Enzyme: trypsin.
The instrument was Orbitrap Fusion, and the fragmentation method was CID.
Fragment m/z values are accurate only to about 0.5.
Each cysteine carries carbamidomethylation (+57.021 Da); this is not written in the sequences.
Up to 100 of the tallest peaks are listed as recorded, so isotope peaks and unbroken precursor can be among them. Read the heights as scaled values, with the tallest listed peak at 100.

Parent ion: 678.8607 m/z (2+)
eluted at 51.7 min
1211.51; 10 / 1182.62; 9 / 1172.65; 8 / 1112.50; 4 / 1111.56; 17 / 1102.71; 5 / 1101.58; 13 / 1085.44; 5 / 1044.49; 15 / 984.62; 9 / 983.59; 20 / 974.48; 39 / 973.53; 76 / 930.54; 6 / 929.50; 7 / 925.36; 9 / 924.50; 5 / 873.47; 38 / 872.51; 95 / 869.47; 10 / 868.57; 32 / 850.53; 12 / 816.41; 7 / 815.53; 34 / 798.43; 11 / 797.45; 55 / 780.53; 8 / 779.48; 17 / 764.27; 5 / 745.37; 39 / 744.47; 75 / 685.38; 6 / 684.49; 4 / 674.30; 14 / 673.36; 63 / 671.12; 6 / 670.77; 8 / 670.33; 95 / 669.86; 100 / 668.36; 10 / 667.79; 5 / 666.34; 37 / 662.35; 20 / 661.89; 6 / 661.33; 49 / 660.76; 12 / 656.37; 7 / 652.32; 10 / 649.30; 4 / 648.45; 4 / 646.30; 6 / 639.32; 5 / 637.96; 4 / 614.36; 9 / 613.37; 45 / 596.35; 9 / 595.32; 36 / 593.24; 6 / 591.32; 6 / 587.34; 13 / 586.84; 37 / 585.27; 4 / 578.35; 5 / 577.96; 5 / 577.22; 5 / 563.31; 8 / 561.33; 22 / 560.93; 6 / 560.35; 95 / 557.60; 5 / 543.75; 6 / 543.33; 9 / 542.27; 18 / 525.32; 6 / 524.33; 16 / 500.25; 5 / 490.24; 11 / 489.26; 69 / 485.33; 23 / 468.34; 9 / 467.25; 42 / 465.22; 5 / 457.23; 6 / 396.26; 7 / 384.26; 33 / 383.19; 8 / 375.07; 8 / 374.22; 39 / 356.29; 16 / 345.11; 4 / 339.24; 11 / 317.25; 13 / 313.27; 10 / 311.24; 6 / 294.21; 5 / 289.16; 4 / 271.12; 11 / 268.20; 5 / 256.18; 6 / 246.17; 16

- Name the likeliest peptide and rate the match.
  LAAGATGAALADGAAR
Chance of being right: 0.99

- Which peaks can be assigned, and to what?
  246.17 y2
256.18 b3
313.27 b4
317.25 y3
356.29 a5 or y4-H2O
374.22 y4
375.07 y4 isotope
384.26 b5
457.23 a6
467.25 b6-H2O
468.34 b6-H2O isotope
485.33 b6
489.26 y5
490.24 y5 isotope
524.33 b7-H2O
542.27 b7 or y6-H2O
560.35 y6
586.84 y14++
595.32 b8-H2O
596.35 b8-H2O isotope
613.37 b8
614.36 b8 isotope
669.86 precursor-H2O++
673.36 y7
674.30 y7 isotope
684.49 b9
744.47 y8
745.37 y8 isotope
779.48 b10-H2O
780.53 b10-H2O isotope
797.45 b10
815.53 y9
816.41 y9 isotope
850.53 b11-H2O
868.57 b11
869.47 b11 isotope
872.51 y10
873.47 y10 isotope
973.53 y11
974.48 y11 isotope
983.59 b12
984.62 b12 isotope
1044.49 y12
1101.58 y13
1102.71 y13 isotope
1111.56 b14
1112.50 b14 isotope
1172.65 y14
1182.62 b15

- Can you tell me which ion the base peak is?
  m/z 669.86 is precursor-H2O++: the whole peptide after loss of water.